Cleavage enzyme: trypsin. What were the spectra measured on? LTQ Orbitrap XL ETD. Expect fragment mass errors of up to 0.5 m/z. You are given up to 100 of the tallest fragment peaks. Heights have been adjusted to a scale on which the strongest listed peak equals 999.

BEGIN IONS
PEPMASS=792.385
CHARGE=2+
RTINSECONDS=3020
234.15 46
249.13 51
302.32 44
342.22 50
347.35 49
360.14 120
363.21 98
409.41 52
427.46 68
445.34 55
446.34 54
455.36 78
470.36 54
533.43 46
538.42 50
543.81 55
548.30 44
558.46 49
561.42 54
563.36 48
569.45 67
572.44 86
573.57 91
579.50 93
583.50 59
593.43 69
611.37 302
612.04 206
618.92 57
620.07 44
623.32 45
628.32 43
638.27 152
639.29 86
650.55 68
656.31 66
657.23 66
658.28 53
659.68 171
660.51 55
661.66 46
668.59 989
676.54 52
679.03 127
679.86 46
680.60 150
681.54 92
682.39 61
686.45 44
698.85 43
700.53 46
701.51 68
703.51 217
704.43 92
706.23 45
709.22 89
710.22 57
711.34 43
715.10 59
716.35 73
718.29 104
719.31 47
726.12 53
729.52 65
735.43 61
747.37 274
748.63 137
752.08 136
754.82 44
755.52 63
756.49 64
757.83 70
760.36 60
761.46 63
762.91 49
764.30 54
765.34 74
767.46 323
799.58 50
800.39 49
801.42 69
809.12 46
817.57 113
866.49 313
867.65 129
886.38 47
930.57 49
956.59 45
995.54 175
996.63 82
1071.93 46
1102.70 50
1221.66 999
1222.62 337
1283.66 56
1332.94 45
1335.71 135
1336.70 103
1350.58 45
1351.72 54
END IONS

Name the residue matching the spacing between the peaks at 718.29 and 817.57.
Subtraction gives 99.28, which matches the residue mass of valine (V) (99.07).

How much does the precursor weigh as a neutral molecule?
1582.755 Da, which is the difference m/z − 1.00728 multiplied by 2.

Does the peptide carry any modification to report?
Yes - oxidation on M10.

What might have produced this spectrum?
TFNPEEVSSM[+15.9949]VLSK
ID confidence: 0.99
Lower-ranked matches: nothing close

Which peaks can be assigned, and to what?
y2 at 234.15, b2 at 249.13, y3 at 347.35, b3 at 363.21, y4 at 446.34, b5-NH3 at 572.44, y5 at 593.43, y11++ at 611.37, y12++ at 668.59, y6 at 680.60, b6 at 718.29, b6 isotope at 719.31, y7 at 767.46, b7 at 817.57, y8 at 866.49, y8 isotope at 867.65, b8-H2O at 886.38, y9 at 995.54, y9 isotope at 996.63, y11 at 1221.66, y11 isotope at 1222.62, y12 at 1335.71, y12 isotope at 1336.70